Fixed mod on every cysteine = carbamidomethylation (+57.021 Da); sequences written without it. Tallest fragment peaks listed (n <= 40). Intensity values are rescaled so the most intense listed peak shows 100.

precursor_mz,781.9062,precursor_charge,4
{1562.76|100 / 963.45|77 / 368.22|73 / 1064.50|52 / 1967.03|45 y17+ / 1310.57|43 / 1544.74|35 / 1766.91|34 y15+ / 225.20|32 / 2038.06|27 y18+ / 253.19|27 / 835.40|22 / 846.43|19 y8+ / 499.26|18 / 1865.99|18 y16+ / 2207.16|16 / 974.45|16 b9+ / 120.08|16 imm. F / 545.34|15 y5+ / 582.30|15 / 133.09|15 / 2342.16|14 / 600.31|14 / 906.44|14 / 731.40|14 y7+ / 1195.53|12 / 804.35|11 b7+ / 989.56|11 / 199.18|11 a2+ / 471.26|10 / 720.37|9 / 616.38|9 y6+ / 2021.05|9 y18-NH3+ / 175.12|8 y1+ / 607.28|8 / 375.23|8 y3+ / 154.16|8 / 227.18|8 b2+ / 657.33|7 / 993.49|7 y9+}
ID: LIDM[+15.9949]GEEIGLATVYRVLNQFDDAGIVTR (0.99)
Mods: oxidation on M4
Mass error: +1.5 ppm
Taxon: Escherichia coli
Precursor neutral mass: 3123.596 Da
Residues whose order the peaks leave open: D3-E7, I8-G9, Y14-Q19, G24-I25, V26-T27

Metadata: The specimen is from Escherichia coli. Conditions of this sample: strain: chi1488 (minicell-producing); material: minicells (cell poles); extract: anti-GFP pull-down of MS2-GFP-bound RNA, on-bead tryptic digest. Proteolysis was carried out with trypsin. Source instrument: Q Exactive Plus. The software merged each recognised isotope cluster into one peak at charge 1.